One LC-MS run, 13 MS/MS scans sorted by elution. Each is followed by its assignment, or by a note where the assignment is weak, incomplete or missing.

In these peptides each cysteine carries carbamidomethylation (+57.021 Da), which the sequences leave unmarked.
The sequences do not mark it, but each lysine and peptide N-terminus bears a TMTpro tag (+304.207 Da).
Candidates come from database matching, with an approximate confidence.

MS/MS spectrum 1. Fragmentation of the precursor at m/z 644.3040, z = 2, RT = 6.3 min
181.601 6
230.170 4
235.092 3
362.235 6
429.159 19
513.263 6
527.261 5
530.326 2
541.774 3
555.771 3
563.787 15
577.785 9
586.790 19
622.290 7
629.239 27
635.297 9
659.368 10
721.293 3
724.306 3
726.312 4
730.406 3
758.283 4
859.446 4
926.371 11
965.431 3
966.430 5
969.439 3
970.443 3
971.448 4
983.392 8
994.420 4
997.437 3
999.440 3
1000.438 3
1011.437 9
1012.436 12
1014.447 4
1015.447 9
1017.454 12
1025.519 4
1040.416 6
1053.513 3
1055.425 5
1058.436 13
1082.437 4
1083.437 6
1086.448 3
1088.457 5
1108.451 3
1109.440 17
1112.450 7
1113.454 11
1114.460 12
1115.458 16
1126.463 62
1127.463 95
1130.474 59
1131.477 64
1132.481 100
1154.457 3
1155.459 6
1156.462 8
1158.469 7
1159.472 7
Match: unidentified

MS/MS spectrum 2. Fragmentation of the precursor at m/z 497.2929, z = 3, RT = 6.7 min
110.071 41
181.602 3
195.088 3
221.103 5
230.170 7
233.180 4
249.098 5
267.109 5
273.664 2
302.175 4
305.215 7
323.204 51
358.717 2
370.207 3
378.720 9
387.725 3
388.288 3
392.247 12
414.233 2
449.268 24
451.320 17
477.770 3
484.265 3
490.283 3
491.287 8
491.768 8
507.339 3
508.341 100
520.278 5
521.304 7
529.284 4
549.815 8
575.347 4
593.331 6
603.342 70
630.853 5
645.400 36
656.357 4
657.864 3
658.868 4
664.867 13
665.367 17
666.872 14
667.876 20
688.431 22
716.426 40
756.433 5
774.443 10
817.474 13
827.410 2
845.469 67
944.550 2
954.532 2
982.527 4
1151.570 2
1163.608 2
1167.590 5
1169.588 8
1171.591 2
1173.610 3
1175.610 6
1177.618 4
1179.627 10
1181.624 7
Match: SGPGLEHGK (prob. 99%)
Annotation:
451.32	y1
508.34	y2
645.40	y3
323.20	y3^2
774.44	y4
387.73	y4^2
944.55	y6
521.30	y7^2
549.82	y8^2
392.25	b1
449.27	b2
603.34	b4
716.43	b5
845.47	b6
982.53	b7
491.77	b7^2
520.28	b8^2
756.43	y4-H2O
378.72	y4-H2O^2
575.35	a4
688.43	a5
817.47	a6
954.53	a7
491.29	prec-H2O^3
195.09	int. HG
249.10	int. EH-H2O
267.11	int. EH
110.07	imm(H)
305.22	whole tag

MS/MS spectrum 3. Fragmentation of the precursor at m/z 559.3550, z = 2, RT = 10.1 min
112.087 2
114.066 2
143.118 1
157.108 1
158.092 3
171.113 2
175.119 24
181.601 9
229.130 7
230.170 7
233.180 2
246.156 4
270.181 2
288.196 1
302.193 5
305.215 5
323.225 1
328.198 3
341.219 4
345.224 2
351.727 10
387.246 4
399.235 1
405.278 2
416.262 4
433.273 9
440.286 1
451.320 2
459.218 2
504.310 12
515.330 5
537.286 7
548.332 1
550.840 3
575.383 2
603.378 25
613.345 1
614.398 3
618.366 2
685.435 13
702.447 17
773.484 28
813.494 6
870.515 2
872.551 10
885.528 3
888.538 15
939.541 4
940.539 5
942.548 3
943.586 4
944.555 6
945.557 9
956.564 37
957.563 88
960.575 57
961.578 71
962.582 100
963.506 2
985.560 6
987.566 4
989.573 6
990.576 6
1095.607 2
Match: QAVVAVAR (prob. 99%)
Annotation:
175.12	y1
246.16	y2
345.22	y3
416.26	y4
515.33	y5
614.40	y6
685.44	y7
433.27	b1
504.31	b2
603.38	b3
702.45	b4
773.48	b5
872.55	b6
943.59	b7
157.11	y1-H2O
158.09	y1-NH3
229.13	y2-NH3
328.20	y3-NH3
399.24	y4-NH3
405.28	a1
575.38	a3
550.84	prec-NH3^2
270.18	int. AVV
341.22	int. AVVA
112.09	imm(R-NH3)
305.22	whole tag

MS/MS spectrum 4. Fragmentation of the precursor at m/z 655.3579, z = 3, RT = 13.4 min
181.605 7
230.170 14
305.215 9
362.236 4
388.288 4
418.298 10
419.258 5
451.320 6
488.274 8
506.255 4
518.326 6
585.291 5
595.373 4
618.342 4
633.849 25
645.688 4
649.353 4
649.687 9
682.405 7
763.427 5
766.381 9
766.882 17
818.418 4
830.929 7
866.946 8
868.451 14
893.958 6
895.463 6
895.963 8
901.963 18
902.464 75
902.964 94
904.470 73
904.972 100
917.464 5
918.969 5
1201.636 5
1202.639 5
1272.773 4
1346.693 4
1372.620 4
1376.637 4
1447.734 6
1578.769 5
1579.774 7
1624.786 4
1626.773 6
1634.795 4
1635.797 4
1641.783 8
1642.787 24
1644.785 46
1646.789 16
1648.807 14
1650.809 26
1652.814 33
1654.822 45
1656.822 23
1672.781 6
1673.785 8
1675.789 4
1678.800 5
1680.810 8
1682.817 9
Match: GGVTGSPEASISGSK plus a sodium ion in place of a proton (+21.982 Da), site not determined (prob. 40%); else anything else (prob. 60%)
Annotation:
451.32	y1
595.37	y3
682.41	y4
1201.64	y9
362.24	b1
419.26	b2
518.33	b3
763.43	b6
649.35	prec-H2O^3
649.69	prec-NH3^3
305.22	whole tag
1202.64	y9+i

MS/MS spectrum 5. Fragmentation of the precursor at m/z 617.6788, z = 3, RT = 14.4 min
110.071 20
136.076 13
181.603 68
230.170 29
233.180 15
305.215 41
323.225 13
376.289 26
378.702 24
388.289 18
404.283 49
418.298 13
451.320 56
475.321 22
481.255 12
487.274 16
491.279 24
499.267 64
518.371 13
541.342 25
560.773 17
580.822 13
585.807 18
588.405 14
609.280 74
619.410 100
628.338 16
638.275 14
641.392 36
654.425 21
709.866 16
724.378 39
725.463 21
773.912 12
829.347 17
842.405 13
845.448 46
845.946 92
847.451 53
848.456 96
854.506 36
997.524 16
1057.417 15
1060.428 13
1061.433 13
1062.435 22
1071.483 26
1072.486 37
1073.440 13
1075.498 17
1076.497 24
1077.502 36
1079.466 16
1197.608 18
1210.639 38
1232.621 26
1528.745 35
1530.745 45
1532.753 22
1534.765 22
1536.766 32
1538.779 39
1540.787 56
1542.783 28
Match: VHLAEPSGDPAK with a sodium ion in place of a proton (+21.982 Da); the site is not settled (prob. 90%)
Annotation:
451.32	y1
619.41	y3
997.52	y7
499.27	y7^2
1197.61	y9
724.38	y11^2
404.28	b1
541.34	b2
654.43	b3
725.46	b4
854.51	b5
1232.62	b9
376.29	a1
110.07	imm(H)
305.22	whole tag

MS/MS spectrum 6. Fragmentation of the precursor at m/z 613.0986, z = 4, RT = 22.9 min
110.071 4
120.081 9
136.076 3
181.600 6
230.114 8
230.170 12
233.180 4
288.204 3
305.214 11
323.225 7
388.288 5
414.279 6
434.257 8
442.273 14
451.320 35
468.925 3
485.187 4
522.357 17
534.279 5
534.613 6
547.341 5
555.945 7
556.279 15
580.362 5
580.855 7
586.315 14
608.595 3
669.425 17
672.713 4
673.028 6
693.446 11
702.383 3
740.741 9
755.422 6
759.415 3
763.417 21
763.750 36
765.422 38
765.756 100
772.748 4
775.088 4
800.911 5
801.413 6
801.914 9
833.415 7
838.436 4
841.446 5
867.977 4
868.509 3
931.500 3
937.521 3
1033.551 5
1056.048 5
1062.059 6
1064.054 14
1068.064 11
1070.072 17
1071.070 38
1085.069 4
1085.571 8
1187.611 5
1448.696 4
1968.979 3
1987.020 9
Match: ELQAAGKSPEDLEK, carrying a sodium ion in place of a proton (+21.982 Da) at an undetermined site (prob. 40%); else anything else (prob. 60%)
Annotation:
451.32	y1
580.36	y2
693.45	y3
672.71	y13^3
434.26	b1
547.34	b2
608.60	prec-H2O^4
305.21	whole tag

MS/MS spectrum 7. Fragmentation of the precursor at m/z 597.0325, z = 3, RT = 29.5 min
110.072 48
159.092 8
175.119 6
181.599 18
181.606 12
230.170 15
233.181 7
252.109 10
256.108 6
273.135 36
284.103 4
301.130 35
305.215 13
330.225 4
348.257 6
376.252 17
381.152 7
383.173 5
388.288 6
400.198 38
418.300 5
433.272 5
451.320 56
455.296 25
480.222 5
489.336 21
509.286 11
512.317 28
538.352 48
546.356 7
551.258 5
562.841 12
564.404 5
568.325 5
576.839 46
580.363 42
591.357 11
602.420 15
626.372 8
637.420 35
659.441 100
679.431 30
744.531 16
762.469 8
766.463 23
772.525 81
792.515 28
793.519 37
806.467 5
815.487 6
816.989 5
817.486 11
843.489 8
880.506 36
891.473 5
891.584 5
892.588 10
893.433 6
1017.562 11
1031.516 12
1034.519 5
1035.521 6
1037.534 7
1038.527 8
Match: AILGIHNEVSK (prob. 99%)
Annotation:
451.32	y1
538.35	y2
637.42	y3
766.46	y4
880.51	y5
1017.56	y6
509.29	y6^2
376.25	b1
489.34	b2
602.42	b3
659.44	b4
772.53	b5
455.30	b6^2
512.32	b7^2
576.84	b8^2
626.37	b9^2
568.33	b8-NH3^2
348.26	a1
744.53	a5
591.36	prec-NH3^3
252.11	int. HN
381.15	int. HNE
480.22	int. HNEV
110.07	imm(H)
305.22	whole tag

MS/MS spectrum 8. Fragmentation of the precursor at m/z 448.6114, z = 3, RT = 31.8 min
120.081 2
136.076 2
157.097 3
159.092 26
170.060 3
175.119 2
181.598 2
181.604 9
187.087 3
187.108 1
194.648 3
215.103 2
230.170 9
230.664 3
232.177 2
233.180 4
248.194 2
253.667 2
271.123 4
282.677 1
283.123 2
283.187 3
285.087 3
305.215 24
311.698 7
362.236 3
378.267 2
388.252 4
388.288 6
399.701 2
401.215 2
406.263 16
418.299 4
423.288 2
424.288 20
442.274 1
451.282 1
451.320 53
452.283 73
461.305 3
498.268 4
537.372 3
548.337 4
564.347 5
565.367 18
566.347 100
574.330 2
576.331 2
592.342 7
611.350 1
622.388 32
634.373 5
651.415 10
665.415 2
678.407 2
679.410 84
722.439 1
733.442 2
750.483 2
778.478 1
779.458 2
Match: FLGGVDK (prob. 99%)
Annotation:
451.32	y1
566.35	y2
665.42	y3
722.44	y4
779.46	y5
452.28	b1
565.37	b2
622.39	b3
679.41	b4
778.48	b5
548.34	y2-H2O
424.29	a1
537.37	a2
651.42	a4
750.48	a5
157.10	int. GV
187.11	int. VD-CO
215.10	int. VD
120.08	imm(F)
305.22	whole tag

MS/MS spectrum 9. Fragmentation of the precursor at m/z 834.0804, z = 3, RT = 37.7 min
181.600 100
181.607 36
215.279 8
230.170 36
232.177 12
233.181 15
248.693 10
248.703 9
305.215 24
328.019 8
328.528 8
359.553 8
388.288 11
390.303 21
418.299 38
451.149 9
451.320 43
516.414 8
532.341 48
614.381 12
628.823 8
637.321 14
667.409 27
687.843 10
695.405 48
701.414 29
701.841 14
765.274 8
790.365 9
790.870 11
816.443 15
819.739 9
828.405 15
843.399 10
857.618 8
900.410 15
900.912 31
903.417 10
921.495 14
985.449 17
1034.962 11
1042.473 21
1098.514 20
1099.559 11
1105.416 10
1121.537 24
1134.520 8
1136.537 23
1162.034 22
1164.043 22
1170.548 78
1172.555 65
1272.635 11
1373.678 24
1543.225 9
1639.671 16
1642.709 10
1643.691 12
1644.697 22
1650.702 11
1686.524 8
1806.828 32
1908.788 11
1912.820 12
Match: LNYPENGWTPGEDSYK + a sodium ion in place of a proton (+21.982 Da) (site open) (prob. 90%)
Annotation:
451.32	y1
614.38	y2
701.41	y3
816.44	y4
1121.54	y7
790.37	y11^2
903.42	y13^2
418.30	b1
532.34	b2
695.41	b3
921.50	b5
390.30	a1
667.41	a3
828.41	prec-NH3^3
305.22	whole tag
790.87	y11^2+i

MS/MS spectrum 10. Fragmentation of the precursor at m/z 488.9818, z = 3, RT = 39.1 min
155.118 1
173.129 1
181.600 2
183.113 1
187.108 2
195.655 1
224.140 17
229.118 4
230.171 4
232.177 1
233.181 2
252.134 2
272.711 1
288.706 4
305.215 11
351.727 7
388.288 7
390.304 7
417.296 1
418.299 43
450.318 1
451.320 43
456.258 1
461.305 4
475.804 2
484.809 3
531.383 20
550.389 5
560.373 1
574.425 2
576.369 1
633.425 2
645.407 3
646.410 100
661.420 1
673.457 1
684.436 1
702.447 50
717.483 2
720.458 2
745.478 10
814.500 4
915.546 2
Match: IIDVST(-h2o)VK (prob. 65%); else IIDVS(-h2o)TVK (prob. 25%)
The fragments leave the site open.
Annotation, assuming the first:
451.32	y1
550.39	y2
633.43	y3
720.46	y4
418.30	b1
531.38	b2
646.41	b3
745.48	b4
915.55	b6
702.45	y4-H2O
351.73	y4-H2O^2
814.50	b5-H2O
390.30	a1
717.48	a4
155.12	int. T(-h2o)V-CO
183.11	int. T(-h2o)V
187.11	int. VS
229.12	int. ID
305.22	whole tag

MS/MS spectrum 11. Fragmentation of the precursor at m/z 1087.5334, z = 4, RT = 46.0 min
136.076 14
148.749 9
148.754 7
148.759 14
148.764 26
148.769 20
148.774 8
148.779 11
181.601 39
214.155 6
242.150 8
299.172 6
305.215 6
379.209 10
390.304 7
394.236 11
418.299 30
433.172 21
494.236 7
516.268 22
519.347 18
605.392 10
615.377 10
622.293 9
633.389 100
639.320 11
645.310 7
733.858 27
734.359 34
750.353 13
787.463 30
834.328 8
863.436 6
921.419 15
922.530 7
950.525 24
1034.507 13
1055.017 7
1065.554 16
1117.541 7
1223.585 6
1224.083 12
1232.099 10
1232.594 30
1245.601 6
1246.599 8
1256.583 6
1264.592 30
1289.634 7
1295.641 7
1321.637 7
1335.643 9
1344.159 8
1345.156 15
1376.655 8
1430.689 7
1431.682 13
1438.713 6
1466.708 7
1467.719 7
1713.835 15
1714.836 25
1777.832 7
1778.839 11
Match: ITNPGYDTENGIQLPGTTHQQPSVGQQM(ox)IFEEHGFR (prob. 70%); else ITNPGYDTENGIQLP(ox)GTTHQQPSVGQQMIFEEHGFR (prob. 10%); else ITNPGYDTENGIQLPGTTHQQP(ox)SVGQQMIFEEHGFR (prob. 10%)
The fragments leave the site open.
Annotation, assuming the first:
379.21	y3
516.27	y4
645.31	y5
921.42	y7
1034.51	y8
1777.83	y15
418.30	b1
519.35	b2
633.39	b3
787.46	b5
950.53	b6
1065.55	b7
1295.64	b9
1466.71	b11
1713.84	b29^2
1117.54	y9-CH4SO
1245.60	y10-CH4SO
1430.69	y12-CH4SO
615.38	b3-H2O
390.30	a1
605.39	a3
922.53	a6
1438.71	a11
214.16	int. IQ-CO
242.15	int. IQ
299.17	int. GIQ
433.17	int. PGYD
494.24	int. PGTTH
622.29	int. PGTTHQ
136.08	imm(Y)
305.22	whole tag
1246.60	y10-CH4SO+i
1467.72	b11+i
1778.84	y15+i

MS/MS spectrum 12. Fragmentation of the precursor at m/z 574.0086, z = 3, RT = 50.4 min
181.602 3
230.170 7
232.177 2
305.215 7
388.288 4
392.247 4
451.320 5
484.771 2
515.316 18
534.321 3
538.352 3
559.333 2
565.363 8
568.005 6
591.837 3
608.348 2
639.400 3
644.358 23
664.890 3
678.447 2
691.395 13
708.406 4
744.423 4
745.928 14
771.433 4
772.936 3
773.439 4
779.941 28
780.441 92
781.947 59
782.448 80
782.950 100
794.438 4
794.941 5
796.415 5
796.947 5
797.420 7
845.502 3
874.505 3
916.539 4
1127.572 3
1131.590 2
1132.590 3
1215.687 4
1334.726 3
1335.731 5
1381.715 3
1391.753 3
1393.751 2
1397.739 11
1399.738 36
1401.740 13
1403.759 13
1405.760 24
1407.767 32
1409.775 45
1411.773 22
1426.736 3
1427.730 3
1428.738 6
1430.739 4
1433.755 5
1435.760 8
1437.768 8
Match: none found

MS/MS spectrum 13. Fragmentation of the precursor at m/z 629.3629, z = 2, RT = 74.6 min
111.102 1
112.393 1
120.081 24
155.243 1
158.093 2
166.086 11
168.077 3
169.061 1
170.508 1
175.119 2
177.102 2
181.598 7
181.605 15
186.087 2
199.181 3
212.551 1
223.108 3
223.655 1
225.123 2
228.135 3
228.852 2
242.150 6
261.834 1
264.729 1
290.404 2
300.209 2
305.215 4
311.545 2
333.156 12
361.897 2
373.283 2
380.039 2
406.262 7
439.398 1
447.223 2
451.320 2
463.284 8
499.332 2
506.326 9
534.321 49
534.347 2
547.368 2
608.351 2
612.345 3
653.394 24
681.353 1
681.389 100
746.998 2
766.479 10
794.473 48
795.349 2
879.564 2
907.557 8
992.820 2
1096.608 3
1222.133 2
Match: TGAFLLQGF (prob. 99%)
Annotation:
166.09	y1
223.11	y2
406.26	b1
463.28	b2
534.32	b3
681.39	b4
794.47	b5
907.56	b6
333.16	y3-H2O
447.22	y4-NH3
506.33	a3
653.39	a4
766.48	a5
879.56	a6
158.09	int. QG-CO
186.09	int. QG
242.15	int. LQ
120.08	imm(F)
305.22	whole tag

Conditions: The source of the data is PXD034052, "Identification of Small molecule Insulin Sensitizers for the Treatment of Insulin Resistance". Species: Mus musculus. The study develops a luminescence-based high-throughput assay for GLUT4 translocation and identifies a small-molecule insulin sensitizer that acts through Unc119 proteins, independently of PPAR. Proteomics samples were TMTpro 16-plex labelled, pooled and fractionated, so each run holds a mix of conditions. Experimental condition: multiplex: pooled TMTpro-16plex channels of mixed experimental conditions. The protease here was trypsin. Measured on Orbitrap Eclipse (HCD).